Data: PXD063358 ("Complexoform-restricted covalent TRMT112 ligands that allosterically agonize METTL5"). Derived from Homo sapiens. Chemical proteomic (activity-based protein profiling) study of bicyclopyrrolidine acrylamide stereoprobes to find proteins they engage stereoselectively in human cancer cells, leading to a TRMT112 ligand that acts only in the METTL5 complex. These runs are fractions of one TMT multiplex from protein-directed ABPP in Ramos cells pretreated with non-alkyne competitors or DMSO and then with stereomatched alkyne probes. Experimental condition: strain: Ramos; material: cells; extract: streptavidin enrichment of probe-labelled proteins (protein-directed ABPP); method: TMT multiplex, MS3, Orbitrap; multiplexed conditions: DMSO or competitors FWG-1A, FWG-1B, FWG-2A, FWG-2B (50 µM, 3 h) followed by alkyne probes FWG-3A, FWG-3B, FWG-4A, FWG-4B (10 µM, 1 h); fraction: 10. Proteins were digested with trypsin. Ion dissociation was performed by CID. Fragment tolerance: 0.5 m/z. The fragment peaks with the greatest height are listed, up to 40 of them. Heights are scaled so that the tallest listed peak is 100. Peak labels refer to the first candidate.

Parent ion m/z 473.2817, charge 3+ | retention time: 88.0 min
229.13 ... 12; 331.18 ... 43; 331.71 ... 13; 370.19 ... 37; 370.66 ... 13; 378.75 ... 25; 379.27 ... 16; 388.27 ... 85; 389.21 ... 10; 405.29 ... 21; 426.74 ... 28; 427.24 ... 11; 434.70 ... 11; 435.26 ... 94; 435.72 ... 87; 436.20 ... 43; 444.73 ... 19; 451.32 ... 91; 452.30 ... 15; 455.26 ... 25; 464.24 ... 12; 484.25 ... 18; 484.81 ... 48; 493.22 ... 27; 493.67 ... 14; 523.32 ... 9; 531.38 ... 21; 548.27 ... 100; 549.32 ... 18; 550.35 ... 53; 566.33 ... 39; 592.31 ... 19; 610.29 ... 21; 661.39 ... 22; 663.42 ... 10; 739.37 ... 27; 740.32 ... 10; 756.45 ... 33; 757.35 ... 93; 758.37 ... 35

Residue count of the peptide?
The peptide is 7 residues long.

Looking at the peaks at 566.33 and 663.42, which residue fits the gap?
The residue matching the gap of 97.09 is proline (P), residue mass 97.05.

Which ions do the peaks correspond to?
b5++	426.74
y5++	434.70
y1+	451.32
b6++ or y6++	484.25
a2+	523.32
y2+	566.33
y3+	663.42

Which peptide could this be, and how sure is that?
(tmtpro)-FVGFPDK(tmtpro)
How sure: high, 95%